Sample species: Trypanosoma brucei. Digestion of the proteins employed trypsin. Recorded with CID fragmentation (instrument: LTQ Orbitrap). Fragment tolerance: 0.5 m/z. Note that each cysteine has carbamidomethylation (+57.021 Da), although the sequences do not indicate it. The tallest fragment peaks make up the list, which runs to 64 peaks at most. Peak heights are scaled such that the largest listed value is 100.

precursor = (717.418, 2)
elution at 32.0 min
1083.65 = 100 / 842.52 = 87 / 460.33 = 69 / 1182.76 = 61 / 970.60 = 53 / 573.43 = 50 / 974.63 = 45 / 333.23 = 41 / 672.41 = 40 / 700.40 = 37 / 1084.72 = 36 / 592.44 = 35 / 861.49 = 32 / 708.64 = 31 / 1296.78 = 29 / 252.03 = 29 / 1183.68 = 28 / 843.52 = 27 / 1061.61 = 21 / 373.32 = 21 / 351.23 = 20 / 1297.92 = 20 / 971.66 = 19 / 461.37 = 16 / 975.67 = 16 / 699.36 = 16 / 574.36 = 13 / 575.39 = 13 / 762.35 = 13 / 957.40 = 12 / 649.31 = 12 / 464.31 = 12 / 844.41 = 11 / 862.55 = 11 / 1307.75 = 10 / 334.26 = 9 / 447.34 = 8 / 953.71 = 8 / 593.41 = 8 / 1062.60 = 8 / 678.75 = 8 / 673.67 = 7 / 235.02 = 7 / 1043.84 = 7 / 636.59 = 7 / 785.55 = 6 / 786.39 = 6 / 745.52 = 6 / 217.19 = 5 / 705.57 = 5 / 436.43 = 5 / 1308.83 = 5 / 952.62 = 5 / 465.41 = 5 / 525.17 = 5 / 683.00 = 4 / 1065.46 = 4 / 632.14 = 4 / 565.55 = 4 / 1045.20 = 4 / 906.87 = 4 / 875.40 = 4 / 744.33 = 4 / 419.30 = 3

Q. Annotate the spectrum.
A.
b2-NH3 235.02
b2 252.03
b3-H2O 333.23
b3 351.23
y3 373.32
a4 436.43
b4-NH3 447.34
y4 460.33
y4 isotope 461.37
b4 464.31
b4 isotope 465.41
y5 573.43
b5 592.44
b5 isotope 593.41
b6 649.31
y6 672.41
precursor-H2O++ 708.64
b7-H2O 744.33
b7-NH3 745.52
b7 762.35
y7 785.55
y8 842.52
b8 861.49
b8 isotope 862.55
y9-H2O 952.62
y9 970.60
y9 isotope 971.66
b9 974.63
b9 isotope 975.67
b10 1061.61
b10 isotope 1062.60
y10 1083.65
y10 isotope 1084.72
y11 1182.76
y11 isotope 1183.68
y12 1296.78
y12 isotope 1297.92

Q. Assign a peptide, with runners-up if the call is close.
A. HNVLQGLVLSPTR (confidence 99%)

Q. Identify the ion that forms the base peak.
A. The m/z 1083.65 peak is y10, meaning the last 10 residues (LQGLVLSPTR), charge 1+.

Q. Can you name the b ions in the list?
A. b2, b3, b4, b5, b6, b7, b8, b9 and b10.

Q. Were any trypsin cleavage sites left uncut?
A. None.